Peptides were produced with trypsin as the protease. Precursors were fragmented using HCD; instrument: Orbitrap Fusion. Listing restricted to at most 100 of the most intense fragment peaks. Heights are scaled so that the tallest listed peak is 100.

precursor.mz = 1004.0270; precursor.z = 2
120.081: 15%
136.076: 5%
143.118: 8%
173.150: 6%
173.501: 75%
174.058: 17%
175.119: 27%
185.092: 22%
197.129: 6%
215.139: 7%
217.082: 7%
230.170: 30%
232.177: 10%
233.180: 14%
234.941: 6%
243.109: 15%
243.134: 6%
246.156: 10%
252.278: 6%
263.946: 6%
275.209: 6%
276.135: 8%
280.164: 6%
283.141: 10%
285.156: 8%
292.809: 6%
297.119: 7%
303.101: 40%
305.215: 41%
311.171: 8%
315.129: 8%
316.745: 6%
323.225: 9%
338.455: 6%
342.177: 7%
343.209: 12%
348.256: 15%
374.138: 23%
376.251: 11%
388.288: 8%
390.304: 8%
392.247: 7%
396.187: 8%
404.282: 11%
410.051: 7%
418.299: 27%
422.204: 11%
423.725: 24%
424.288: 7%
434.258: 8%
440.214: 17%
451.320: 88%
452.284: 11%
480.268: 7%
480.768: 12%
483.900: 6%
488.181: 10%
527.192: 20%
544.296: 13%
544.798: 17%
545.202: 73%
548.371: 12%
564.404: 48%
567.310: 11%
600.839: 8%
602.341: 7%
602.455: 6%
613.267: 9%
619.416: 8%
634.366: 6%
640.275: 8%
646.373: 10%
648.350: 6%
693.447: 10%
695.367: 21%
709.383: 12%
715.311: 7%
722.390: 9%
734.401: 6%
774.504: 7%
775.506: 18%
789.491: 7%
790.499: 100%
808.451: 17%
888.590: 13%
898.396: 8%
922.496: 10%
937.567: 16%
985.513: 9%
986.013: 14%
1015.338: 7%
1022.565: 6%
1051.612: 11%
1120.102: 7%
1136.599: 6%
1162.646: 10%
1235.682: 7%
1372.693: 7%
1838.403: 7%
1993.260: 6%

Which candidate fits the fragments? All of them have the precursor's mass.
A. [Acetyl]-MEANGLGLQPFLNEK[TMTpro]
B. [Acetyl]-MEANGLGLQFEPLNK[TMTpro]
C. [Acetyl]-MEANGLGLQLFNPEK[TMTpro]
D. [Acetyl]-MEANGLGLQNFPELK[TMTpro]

The answer is D. Matched ions (b and y): 8 for A, 9 for B, 8 for C and 12 for D.

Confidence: high, 99%
Peak identities: 120.08 = immonium F, 174.06 = b1, 243.11 = internal ANG, 285.16 = internal NGL, 297.12 = internal EAN-H2O, 303.10 = b2, 305.22 = whole tag, 315.13 = internal EAN, 342.18 = internal NGLG, 374.14 = b3, 451.32 = y1, 488.18 = b4, 527.19 = b5-H2O, 545.20 = b5, 564.40 = y2, 640.28 = b6-H2O, 693.45 = y3, 715.31 = b7, 790.50 = y4, 937.57 = y5, 1051.61 = y6, 1162.65 = y7-NH3